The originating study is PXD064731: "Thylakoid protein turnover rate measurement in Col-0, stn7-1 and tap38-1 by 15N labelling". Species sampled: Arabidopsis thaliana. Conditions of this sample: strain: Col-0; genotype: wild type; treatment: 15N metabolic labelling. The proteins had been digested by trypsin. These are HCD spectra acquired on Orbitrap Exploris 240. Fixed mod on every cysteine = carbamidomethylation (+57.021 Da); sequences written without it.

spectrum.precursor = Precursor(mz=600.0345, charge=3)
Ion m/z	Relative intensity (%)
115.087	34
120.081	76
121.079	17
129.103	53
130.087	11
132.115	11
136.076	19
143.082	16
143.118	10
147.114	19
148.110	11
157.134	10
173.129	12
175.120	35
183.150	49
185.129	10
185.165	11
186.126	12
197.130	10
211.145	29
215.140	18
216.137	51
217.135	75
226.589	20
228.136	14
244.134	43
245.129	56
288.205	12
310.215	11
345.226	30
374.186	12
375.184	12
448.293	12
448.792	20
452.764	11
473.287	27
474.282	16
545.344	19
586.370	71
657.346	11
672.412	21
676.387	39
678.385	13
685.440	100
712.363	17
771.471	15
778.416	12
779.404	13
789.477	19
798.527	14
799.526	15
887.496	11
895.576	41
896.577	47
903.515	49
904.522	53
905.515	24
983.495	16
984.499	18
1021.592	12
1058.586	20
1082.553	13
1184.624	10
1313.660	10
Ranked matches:
- KVFGLMINPLVLQGIR - 0.99
Molecular formula: C84H144N22O19S
Bond coverage: 11 of 15
Measured neutral mass: 1797.082 Da
Explained peaks:
y1+: 175.120
y2+: 288.205
y3+: 345.226
y4+: 473.287
y5+: 586.370
y6+: 685.440
y7+: 798.527
y8+: 895.576
y8++: 448.293
b5+: 545.344
b6+: 676.387
b7+: 789.477
b8+: 903.515
b2-NH3+: 211.145
internal-PLV: 310.215
immonium F: 120.081
y7+ M+1: 799.526
b8+ M+1: 904.522